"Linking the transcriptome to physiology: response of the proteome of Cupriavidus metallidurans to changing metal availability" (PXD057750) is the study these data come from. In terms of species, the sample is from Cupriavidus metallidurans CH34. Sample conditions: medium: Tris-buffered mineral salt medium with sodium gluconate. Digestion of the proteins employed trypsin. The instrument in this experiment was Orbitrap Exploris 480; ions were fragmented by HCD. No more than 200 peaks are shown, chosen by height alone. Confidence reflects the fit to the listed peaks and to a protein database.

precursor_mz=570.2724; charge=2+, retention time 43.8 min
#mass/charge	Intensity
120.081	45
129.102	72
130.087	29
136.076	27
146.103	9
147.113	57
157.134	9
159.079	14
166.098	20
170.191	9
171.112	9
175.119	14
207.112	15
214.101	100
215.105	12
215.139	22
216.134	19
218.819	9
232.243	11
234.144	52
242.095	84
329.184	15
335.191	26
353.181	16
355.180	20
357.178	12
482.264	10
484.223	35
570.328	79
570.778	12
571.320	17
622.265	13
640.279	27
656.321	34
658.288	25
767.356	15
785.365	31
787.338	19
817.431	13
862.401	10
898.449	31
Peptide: unassigned